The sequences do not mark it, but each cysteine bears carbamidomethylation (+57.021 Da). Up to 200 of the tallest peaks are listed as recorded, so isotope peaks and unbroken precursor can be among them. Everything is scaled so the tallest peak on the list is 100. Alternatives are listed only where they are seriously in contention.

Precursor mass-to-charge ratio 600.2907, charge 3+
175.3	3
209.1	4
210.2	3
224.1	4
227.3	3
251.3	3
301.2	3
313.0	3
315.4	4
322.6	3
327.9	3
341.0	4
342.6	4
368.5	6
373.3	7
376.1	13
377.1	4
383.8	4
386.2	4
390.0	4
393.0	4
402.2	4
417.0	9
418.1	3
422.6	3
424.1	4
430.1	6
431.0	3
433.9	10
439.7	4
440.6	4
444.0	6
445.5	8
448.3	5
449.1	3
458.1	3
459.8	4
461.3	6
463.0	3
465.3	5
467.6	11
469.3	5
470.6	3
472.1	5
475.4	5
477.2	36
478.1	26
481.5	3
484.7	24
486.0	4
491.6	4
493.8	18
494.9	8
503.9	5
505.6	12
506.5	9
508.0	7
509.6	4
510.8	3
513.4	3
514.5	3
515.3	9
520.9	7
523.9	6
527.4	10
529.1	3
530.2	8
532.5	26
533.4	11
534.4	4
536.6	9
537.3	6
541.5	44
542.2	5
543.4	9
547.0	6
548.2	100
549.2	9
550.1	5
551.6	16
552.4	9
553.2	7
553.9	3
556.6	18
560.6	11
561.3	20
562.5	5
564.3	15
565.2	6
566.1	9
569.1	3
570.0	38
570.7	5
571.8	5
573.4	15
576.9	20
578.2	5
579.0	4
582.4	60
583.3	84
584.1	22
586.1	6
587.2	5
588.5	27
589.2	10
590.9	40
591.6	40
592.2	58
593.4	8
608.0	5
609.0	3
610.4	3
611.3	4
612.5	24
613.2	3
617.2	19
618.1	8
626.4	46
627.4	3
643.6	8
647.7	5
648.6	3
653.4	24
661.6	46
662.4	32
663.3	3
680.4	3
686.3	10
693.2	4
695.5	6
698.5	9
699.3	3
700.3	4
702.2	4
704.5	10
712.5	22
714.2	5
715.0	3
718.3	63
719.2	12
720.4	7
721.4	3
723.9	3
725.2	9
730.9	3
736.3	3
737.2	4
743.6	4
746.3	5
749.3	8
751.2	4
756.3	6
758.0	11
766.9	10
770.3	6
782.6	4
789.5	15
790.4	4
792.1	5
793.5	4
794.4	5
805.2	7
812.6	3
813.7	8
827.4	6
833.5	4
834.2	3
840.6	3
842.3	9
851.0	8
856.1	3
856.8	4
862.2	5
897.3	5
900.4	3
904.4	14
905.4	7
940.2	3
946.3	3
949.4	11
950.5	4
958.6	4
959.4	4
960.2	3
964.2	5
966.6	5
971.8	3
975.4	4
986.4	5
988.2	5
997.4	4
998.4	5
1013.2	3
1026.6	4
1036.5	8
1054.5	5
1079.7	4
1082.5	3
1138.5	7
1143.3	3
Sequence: IEHNVSSQDAGLATN[+0.9840]GGK
Confidence in the match: 0.95
Close rivals: n/a
Modifications: deamidation on N15; Bonds covered: 7 of 17; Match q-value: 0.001; Protein: threonine synthase (KP509_12G064000, A0A8T2TPH7); Observed mass: 1797.850 Da; Stretches of unproven order: I1-Q8, N15-K18
Annotation:
m/z 376.1: y4
m/z 477.2: y5
m/z 548.2: y6
m/z 718.3: y8
m/z 789.5: y9
m/z 904.4: y10
m/z 505.6: b9++
m/z 541.5: b10++
m/z 1138.5: b11
m/z 570.0: b11++
m/z 626.4: b12++
m/z 712.5: b14++
m/z 530.2: y6-H2O
m/z 617.2: b12-H2O++
m/z 560.6: y12++ or b11-H2O++
m/z 661.6: b13++ or y7
m/z 377.1: y4 iso1
m/z 549.2: y6 iso1
m/z 719.2: y8 iso1
m/z 790.4: y9 iso1
m/z 905.4: y10 iso1

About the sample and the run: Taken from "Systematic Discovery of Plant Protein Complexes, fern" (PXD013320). The material is from Ceratopteris richardii. Frozen fronds powdered, extracted in Tris/NaCl/NP40 buffer, fractionated by SEC (BioSep SEC-s4000), SP3 bead digestion with trypsin, C18 desalting, Orbitrap Fusion data-dependent CID, 75 min gradient. Recorded for this sample: run type: fraction series; material: frond extract; extract: native extract, size exclusion chromatography. The digest was prepared with trypsin. The instrument in this experiment was Orbitrap Fusion. Fragment m/z values are accurate only to about 0.5.